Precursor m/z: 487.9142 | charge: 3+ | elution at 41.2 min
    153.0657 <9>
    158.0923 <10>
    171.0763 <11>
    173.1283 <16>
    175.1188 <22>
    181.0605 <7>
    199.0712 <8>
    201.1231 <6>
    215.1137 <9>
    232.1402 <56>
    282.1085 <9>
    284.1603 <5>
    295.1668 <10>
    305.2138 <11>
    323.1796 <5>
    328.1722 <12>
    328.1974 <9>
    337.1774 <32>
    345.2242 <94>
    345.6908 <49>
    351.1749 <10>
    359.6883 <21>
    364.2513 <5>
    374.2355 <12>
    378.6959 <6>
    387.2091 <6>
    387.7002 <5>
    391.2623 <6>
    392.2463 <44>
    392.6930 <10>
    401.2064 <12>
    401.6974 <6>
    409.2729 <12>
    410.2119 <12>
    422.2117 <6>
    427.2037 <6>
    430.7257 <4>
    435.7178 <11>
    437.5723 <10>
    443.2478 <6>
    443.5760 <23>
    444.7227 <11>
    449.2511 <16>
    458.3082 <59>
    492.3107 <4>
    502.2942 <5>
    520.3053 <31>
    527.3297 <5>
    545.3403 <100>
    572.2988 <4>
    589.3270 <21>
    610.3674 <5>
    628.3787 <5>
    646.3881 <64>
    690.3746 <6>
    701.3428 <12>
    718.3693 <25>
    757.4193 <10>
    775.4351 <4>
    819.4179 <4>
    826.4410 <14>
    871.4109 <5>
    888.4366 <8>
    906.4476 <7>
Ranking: {"[+304.2071]-SQS[+79.9663]ETSLLGR": "99%"}
PTMs: a TMTpro tag on the N-terminus and phosphorylation on S3 | Chemical formula: C51[13C]7H102N15[15N]2O24P | Protein match: Dapper homolog 3 (DACT3, Q96B18) | Residues: 424-433 | Organism: Homo sapiens | Residues the ladder does not order: none
Ion assignments:
158.0923,y(1)-NH3
173.1283,internal SL-CO
175.1188,y(1)
201.1231,internal SL
215.1137,y(2)-NH3
232.1402,y(2)
305.2138,whole tag
328.1974,y(3)-NH3
345.2242,y(3)
364.2513,a(1)
392.2463,b(1)
458.3082,y(4)
492.3107,a(2)
502.2942,b(2)-H2O
520.3053,b(2)
527.3297,y(5)-H2O
545.3403,y(5)
589.3270,b(3)-H3PO4
628.3787,y(6)-H2O
646.3881,y(6)
718.3693,b(4)-H3PO4
757.4193,y(7)-H2O
775.4351,y(7)
819.4179,b(5)-H3PO4
906.4476,b(6)-H3PO4

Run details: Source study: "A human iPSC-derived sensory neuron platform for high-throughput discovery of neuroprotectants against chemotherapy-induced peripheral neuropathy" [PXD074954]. The analysed material came from Homo sapiens. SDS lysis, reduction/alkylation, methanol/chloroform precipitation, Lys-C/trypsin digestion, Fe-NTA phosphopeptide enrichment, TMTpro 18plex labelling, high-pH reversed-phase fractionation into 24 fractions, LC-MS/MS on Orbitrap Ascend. The proteins had been digested by trypsin. Spectra from Orbitrap Ascend, fragmentation method HCD.